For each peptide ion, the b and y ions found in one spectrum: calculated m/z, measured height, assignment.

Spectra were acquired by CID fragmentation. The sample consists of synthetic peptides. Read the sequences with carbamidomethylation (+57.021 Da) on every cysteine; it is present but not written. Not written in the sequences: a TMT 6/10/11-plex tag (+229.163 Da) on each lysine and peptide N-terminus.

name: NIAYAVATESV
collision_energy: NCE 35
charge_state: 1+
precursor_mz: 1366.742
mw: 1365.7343
    Peak m/z    rel_int %          ion
======================================
     457.297           15           b2
     528.334           31           b3
     691.398           53           b4
     762.435           86           b5
     861.503          100           b6
     932.540           75           b7
    1033.588           35           b8
    1162.631           44           b9
    1249.663           34          b10

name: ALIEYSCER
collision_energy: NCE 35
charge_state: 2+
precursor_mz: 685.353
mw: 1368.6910
    Peak m/z    rel_int %          ion
======================================
     301.207           39           b1
     304.162            3           y2
     414.291           51           b2
     464.192            3           y3
     527.375           47           b3
     551.224           12           y4
     656.418          100           b4
     714.288           80           y5
     819.481           34           b5
     843.330           46           y6
     906.513           25           b6
     956.414           40           y7
    1066.544            9           b7
    1069.498           47           y8
    1195.587           27           b8

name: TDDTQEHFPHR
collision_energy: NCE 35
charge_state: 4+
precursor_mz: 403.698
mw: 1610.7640
    Peak m/z    rel_int %          ion
======================================
     175.119           10           y1
     205.119            7         y3++
     231.791           15        y5+++
     274.805            3        y6+++
     278.653            9         y4++
     312.178           19           y2
     317.491           16        y7+++
     331.218           28           b1
     347.183           21         y5++
     351.174          100        y8+++
     389.516           40        y9+++
     409.231           36           y3
     411.704           12         y6++
     427.858            1       y10+++
     446.245           37           b2
     475.733           61         y7++
     479.891            3       b10+++
     526.257           33         y8++
     528.743            3         b7++
     556.299           10           y4
     561.272           69           b3
     583.771            6         y9++
     602.278            3         b8++
     662.319            9           b4
     693.358            1           y5
     919.421            1           b6

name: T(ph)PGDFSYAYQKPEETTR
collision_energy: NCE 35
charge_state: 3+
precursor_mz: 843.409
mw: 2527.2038
    Peak m/z    rel_int %          ion
======================================
     377.214            2           y3
     411.184           10           b1
     506.257            2           y4
     545.309            2         y7++
     680.285            6           b4
     690.870            2         y9++
     726.388            2        y10++
     732.352            6           y6
     807.920            3        y11++
     827.354            1           b5
     851.436            1        y12++
     898.937            3        b11++
     924.970           29        y13++
     982.484            4        y14++
    1010.994            1        y15++
    1011.984            3        b13++
    1059.521          100        y16++
    1076.506            2        b14++
    1089.610            2           y7
    1148.486            1           b8
    1177.553            1        b16++
    1380.732            1           y9

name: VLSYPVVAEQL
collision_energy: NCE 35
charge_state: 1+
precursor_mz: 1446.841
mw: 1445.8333
    Peak m/z    rel_int %          ion
======================================
     442.323           13           b2
     529.355           48           b3
     559.309            1           y5
     692.418           99           b4
     755.430           18           y7
     789.471           14           b5
     888.539           80           b6
     918.493            8           y8
     987.608           93           b7
    1005.525            2           y9
    1058.645           68           b8
    1118.609            4          y10
    1187.687           84           b9
    1315.746          100          b10

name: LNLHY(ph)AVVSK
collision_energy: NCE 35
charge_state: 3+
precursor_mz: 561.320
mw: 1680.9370
    Peak m/z    rel_int %          ion
======================================
     354.224           11         b4++
     376.276           20           y1
     457.297            2           b2
     463.308           45           y2
     475.739           63         b5++
     511.257          100         b6++
     570.381            7           b3
     610.326           12         b8++
     653.842            5         b9++
     661.445           14           y4
     707.440            5           b4
     732.482           12           y5
     975.511            4           y6

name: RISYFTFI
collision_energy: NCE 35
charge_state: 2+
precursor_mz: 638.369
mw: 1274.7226
    Peak m/z    rel_int %          ion
======================================
     279.170           17           y2
     375.229            3         b4++
     380.218            2           y3
     386.271            4           b1
     448.763           12         b5++
     499.355           46           b2
     527.286            2           y4
     572.821          100         b7++
     586.387            7           b3
     749.451            7           b4
     896.519           17           b5
     997.567           32           b6
    1144.635            7           b7

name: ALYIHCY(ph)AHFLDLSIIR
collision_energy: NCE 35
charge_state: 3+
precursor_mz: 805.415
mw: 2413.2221
    Peak m/z    rel_int %          ion
======================================
     288.203            4           y2
     301.207           10           b1
     358.719            4         y6++
     401.287            8           y3
     414.291           30           b2
     415.261            5         y7++
     488.319           15           y4
     494.268           19         b6++
     557.324           20         y9++
     577.355           35           b3
     592.843           12        y10++
     601.403           74           y5
     615.783           44         b7++
     651.301           44         b8++
     690.439           60           b4
     714.358           26        y11++
     716.430           38           y6
     719.831           60         b9++
     793.365           85        b10++
     794.373           46        y12++
     827.498           34           b5
     829.514           50           y7
     849.907           17        b11++
     862.903           15        y13++
     907.420          100        b12++
     919.445           13        y14++
     963.962           35        b13++
     976.583           55           y8
     987.528           15           b6
    1000.976           17        y15++
    1007.478            7        b14++
    1057.518           22        y16++
    1064.020           14        b15++
    1113.641           39           y9
    1120.562           37        b16++
    1184.679           17          y10
    1230.558            8           b7
    1301.595           20           b8
    1427.708            4          y11
    1438.654            7           b9
    1585.722            1          b10
    1587.739            2          y12

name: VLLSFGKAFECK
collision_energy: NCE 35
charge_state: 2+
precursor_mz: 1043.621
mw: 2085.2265
    Peak m/z    rel_int %          ion
======================================
     329.239           26           b1
     376.276           15           y1
     442.323           58           b2
     536.306           53           y2
     555.407           53           b3
     602.397            4         b7++
     620.860            5         y6++
     637.915            4         b8++
     642.439           36           b4
     649.371           18         y7++
     665.349           23           y3
     711.450            5         b9++
     722.905           10         y8++
     766.421           25         y9++
     775.971           17        b10++
     789.507           13           b5
     812.417           41           y4
     822.963           30        y10++
     846.529           13           b6
     855.986            6        b11++
     879.505           88        y11++
     883.455           56           y5
    1203.786           49           b7
    1240.712           19           y6
    1274.824           28           b8
    1297.734           77           y7
    1421.892           27           b9
    1444.802           44           y8
    1531.834          100           y9
    1550.935           54          b10
    1644.918           46          y10
    1710.965           12          b11
    1758.002           36          y11

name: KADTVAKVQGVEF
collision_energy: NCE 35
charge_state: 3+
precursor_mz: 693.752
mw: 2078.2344
    Peak m/z    rel_int %          ion
======================================
     294.218            2         b1++
     387.250          100         b3++
     437.774            7         b4++
     487.308           17         b5++
     518.305            2         y7++
     522.826           12         b6++
     579.277            5           y5
     587.428           10           b1
     653.882            2        y10++
     658.465            2           b2
     678.346           15           y6
     701.455           32         b7++
     750.990           44         b8++
     773.492           10           b3
     815.019           49         b9++
     843.529           27        b10++
     874.540            5           b4
     893.064           39        b11++
     957.585           15        b12++
    1035.604            5           y7
    1044.645            2           b6
    1106.641            7           y8
    1205.709            2           y9
    1306.757           17          y10

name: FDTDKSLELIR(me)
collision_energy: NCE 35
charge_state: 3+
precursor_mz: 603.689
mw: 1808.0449
    Peak m/z    rel_int %          ion
======================================
     189.135            8           y1
     377.239            4           b1
     415.303           15           y3
     492.266           39           b2
     533.303            8         b5++
     544.345            3           y4
     551.363           87         y7++
     576.819           10         b6++
     593.313            3           b3
     608.877            1         y8++
     633.361           13         b7++
     657.429            3           y5
     659.401           74         y9++
     697.882          100         b8++
     708.340           53           b4
     716.914           15        y10++
     744.461            4           y6
     754.424           67         b9++
     810.966           46        b10++

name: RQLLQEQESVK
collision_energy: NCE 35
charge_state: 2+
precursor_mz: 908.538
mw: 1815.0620
    Peak m/z    rel_int %          ion
======================================
     376.276          100           y1
     386.271           22           b1
     434.782            1         b5++
     474.764            1         y6++
     475.344           25           y2
     499.303            4         b6++
     514.330            8           b2
     562.376           96           y3
     563.333           34         b7++
     595.335            1         y8++
     627.414           25           b3
     651.877            1         y9++
     671.370           29         b9++
     691.419           29           y4
     720.904            9        b10++
     740.498           31           b4
     819.477           61           y5
     868.557           38           b5
     948.520           30           y6
     997.599           72           b6
    1076.578           22           y7
    1125.658           18           b7
    1189.663           27           y8
    1254.700           72           b8
    1302.747           15           y9
    1341.732           16           b9
    1430.805           21          y10
    1440.801           41          b10

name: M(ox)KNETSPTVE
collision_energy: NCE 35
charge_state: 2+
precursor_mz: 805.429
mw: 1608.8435
    Peak m/z    rel_int %          ion
======================================
     445.229           20           y4
     583.318           20         b6++
     682.368           55         b8++
     731.902          100         b9++
     762.352           10           y7
    1165.629           20           b6